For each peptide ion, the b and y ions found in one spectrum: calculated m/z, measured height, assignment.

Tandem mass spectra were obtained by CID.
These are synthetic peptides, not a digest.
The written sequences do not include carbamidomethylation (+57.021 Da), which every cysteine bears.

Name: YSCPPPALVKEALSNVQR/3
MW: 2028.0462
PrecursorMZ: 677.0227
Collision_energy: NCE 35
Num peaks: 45
251.103 1 b2+
302.164 1 y5++
303.178 1 y2+
358.706 1 y6++
394.225 3 y7++
402.246 1 y3+
411.133 5 b3+
458.746 1 y8++
508.186 4 b4+
516.289 2 y4+
522.793 1 y9++
572.328 1 y10++
603.321 3 y5+
605.239 1 b5+
621.813 1 b11++
628.870 1 y11++
664.388 1 y12++
702.292 1 b6+
712.915 1 y13++
713.874 1 b13++
716.405 1 y6+
757.390 19 b14++
761.441 7 y14++
773.329 1 b7+
787.442 1 y7+
809.967 100 y15++
814.411 1 b15++
863.945 1 b16++
886.413 1 b8+
889.983 10 y16++
916.485 1 y8+
927.975 1 b17++
933.499 3 y17++
985.481 1 b9+
1044.580 1 y9+
1113.576 1 b10+
1143.648 1 y10+
1242.619 1 b11+
1256.732 1 y11+
1313.656 1 b12+
1327.769 1 y12+
1424.822 1 y13+
1426.740 1 b13+
1513.772 1 b14+
1521.875 1 y14+

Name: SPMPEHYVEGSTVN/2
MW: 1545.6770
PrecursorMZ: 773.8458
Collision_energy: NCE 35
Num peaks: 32
232.129 4 y2+
316.133 3 b3+
333.177 5 y3+
413.185 1 b4+
420.209 2 y4+
471.213 1 b8++
477.230 7 y5+
535.734 3 b9++
542.228 5 b5+
564.245 10 b10++
567.757 1 y10++
606.273 31 y6+
607.761 13 b11++
616.283 7 y11++
658.285 48 b12++
679.287 6 b6+
681.803 8 y12++
705.341 6 y7+
707.819 100 b13++
730.330 3 y13++
842.350 8 b7+
868.405 4 y8+
941.419 57 b8+
1005.464 3 y9+
1070.461 46 b9+
1127.483 14 b10+
1134.506 1 y10+
1214.515 38 b11+
1231.559 17 y11+
1315.562 23 b12+
1362.599 1 y12+
1414.631 7 b13+

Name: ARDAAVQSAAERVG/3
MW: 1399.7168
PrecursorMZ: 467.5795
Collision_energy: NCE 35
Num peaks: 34
166.108 1 y3++
172.090 1 b3++
175.108 5 y2+
207.608 1 b4++
228.146 3 b2+
243.127 1 b5++
266.148 3 y5++
292.661 11 b6++
301.666 7 y6++
331.209 9 y3+
343.172 3 b3+
345.182 17 y7++
356.690 40 b7++
400.206 44 b8++
414.210 4 b4+
435.725 61 b9++
458.746 19 y9++
460.251 28 y4+
471.244 1 b10++
485.247 11 b5+
494.265 11 y10++
529.783 23 y11++
531.289 100 y5+
584.315 24 b6+
587.297 2 y12++
602.326 25 y6+
613.815 44 b12++
663.350 20 b13++
665.347 1 y13++
689.358 30 y7+
712.374 11 b7+
799.406 5 b8+
817.416 1 y8+
870.443 1 b9+

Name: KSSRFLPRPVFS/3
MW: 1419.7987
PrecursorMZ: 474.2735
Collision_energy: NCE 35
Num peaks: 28
152.087 1 b3++
216.134 1 b2+
230.137 1 b4++
253.118 8 y2+
303.166 1 b3+
303.174 1 y5++
303.672 1 b5++
351.700 17 y6++
352.187 5 y3+
360.214 5 b6++
408.242 1 y7++
449.239 8 y4+
459.267 1 b4+
486.791 2 b8++
535.317 1 b9++
559.827 1 y9++
584.851 18 b10++
603.343 10 y10++
605.341 1 y5+
606.336 1 b5+
646.859 100 y11++
658.385 28 b11++
702.393 24 y6+
719.420 1 b6+
815.477 1 y7+
816.473 1 b7+
962.546 1 y8+
972.574 1 b8+

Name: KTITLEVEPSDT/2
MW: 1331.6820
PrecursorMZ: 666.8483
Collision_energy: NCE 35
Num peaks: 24
230.150 1 b2+
235.092 1 y2+
322.124 1 y3+
343.234 2 b3+
393.242 1 b7++
419.177 68 y4+
444.282 2 b4+
457.763 1 b8++
506.290 1 b9++
548.220 25 y5+
557.366 25 b5+
607.319 33 b11++
647.288 5 y6+
686.408 10 b6+
776.331 15 y7+
785.477 47 b7+
889.415 3 y8+
914.519 100 b8+
990.463 4 y9+
1011.572 1 b9+
1098.604 7 b10+
1103.547 1 y10+
1204.594 1 y11+
1213.631 3 b11+

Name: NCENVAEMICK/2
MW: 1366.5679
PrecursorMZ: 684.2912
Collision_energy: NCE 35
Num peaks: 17
275.081 20 b2+
307.143 37 y2+
376.177 3 y6++
404.123 17 b3+
420.228 20 y3+
518.166 14 b4+
551.268 35 y4+
617.235 64 b5+
627.270 21 y10++
751.348 100 y6+
817.315 17 b7+
850.416 27 y7+
948.355 10 b8+
964.459 38 y8+
1061.439 19 b9+
1093.502 50 y9+
1221.470 21 b10+

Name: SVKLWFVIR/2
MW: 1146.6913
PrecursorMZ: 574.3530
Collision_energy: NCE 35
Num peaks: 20
175.119 2 y1+
187.108 2 b2+
267.674 1 y4++
288.203 5 y2+
315.203 6 b3+
381.221 1 b6++
387.271 7 y3+
417.255 2 y6++
428.287 35 b4+
430.755 1 b7++
481.303 100 y7++
487.297 3 b8++
534.340 27 y4+
614.366 11 b5+
720.419 84 y5+
761.434 3 b6+
833.503 66 y6+
860.503 4 b7+
961.598 16 y7+
973.587 6 b8+

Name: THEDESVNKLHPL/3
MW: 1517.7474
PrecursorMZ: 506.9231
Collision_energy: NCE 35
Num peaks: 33
229.155 69 y2+
239.114 29 b2+
240.152 3 y4++
242.095 1 b4++
304.200 1 y5++
306.617 1 b5++
350.133 3 b6++
361.221 6 y6++
366.214 4 y3+
368.156 7 b3+
410.756 4 y7++
454.272 23 y8++
456.688 1 b8++
479.298 20 y4+
483.183 18 b4+
518.793 17 y9++
576.306 12 y10++
577.278 4 b10++
607.393 6 y5+
612.226 16 b5+
640.828 100 y11++
645.807 80 b11++
694.334 2 b12++
699.258 11 b6+
709.357 2 y12++
721.436 17 y6+
798.326 8 b7+
820.504 1 y7+
907.536 1 y8+
912.369 3 b8+
1036.579 1 y9+
1040.464 1 b9+
1153.548 1 b10+

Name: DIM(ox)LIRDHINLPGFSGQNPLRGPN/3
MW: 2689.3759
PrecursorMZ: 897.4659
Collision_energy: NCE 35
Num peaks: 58
287.135 5 y3+
327.190 1 y6++
376.154 6 b3+
384.212 1 y7++
437.229 1 b7++
443.236 8 y4+
448.241 2 y8++
476.752 1 y9++
489.238 6 b4+
505.758 20 b8++
520.268 1 y10++
556.320 4 y5+
562.300 16 b9++
593.802 2 y11++
602.322 3 b5+
619.322 71 b10++
622.313 1 y12++
653.373 44 y6+
670.839 61 y13++
675.864 61 b11++
724.390 14 b12++
727.381 17 y14++
752.901 16 b13++
758.423 6 b6+
767.416 23 y7+
784.402 11 y15++
826.435 30 b14++
840.944 9 y16++
873.450 12 b7+
898.462 1 b16++
909.474 6 y17++
952.496 24 y9+
966.987 3 y18++
1010.509 25 b8+
1019.512 42 b18++
1039.528 29 y10+
1045.038 12 y19++
1068.039 3 b19++
1123.593 16 b9+
1124.581 20 b20++
1158.122 4 y21++
1186.596 7 y11+
1231.640 14 y22++
1237.636 10 b10+
1243.618 13 y12+
1279.668 1 b23++
1340.671 100 y13+
1350.720 45 b11+
1447.773 1 b12+
1453.755 7 y14+
1504.794 1 b13+
1567.798 7 y15+
1651.862 1 b14+
1680.882 1 y16+
1738.895 1 b15+
1795.916 1 b16+
1817.941 1 y17+
1923.974 1 b17+

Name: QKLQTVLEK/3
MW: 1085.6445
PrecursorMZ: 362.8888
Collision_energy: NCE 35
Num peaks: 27
129.084 11 b2++
138.581 1 y2++
147.113 14 y1+
185.626 2 b3++
195.123 5 y3++
244.658 7 y4++
249.655 2 b4++
257.161 2 b2+
276.155 9 y2+
295.181 6 y5++
300.179 5 b5++
349.713 18 b6++
359.211 1 y6++
370.245 4 b3+
389.239 100 y3+
406.255 5 b7++
415.753 7 y7++
470.777 11 b8++
479.800 14 y8++
488.308 21 y4+
498.303 1 b4+
589.356 21 y5+
599.351 2 b5+
698.420 1 b6+
717.414 2 y6+
811.504 1 b7+
830.498 1 y7+

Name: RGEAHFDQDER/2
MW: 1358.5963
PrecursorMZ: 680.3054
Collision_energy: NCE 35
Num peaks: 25
214.130 1 b2+
276.138 1 b5++
304.162 53 y2+
343.172 3 b3+
407.186 1 b7++
414.210 1 b4+
419.188 1 y3+
473.704 1 y7++
509.223 1 y8++
547.247 35 y4+
551.268 2 b5+
573.744 1 y9++
593.250 3 b10++
602.255 2 y10++
662.274 9 y5+
698.337 2 b6+
809.342 2 y6+
813.364 50 b7+
941.422 2 b8+
946.401 2 y7+
1017.438 5 y8+
1056.449 100 b9+
1146.481 1 y9+
1185.492 9 b10+
1203.503 5 y10+

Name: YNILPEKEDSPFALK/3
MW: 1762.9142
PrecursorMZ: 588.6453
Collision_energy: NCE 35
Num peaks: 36
166.121 1 y3++
260.197 10 y2+
278.114 26 b2+
288.181 3 y5++
331.234 3 y3+
389.211 5 y7++
391.198 17 b3+
453.732 2 y8++
478.302 2 y4+
494.261 3 b8++
504.282 53 b4+
517.779 6 y9++
551.774 4 b9++
575.355 9 y5+
582.301 26 y10++
595.290 1 b10++
601.334 2 b5+
630.827 95 y11++
643.817 1 b11++
662.387 6 y6+
687.369 73 y12++
717.351 3 b12++
730.377 3 b6+
743.911 100 y13++
752.870 87 b13++
777.414 5 y7+
800.933 10 y14++
809.412 3 b14++
858.472 1 b7+
906.457 2 y8+
987.515 1 b8+
1034.552 1 y9+
1102.542 1 b9+
1189.573 1 b10+
1260.647 1 y11+
1373.731 1 y12+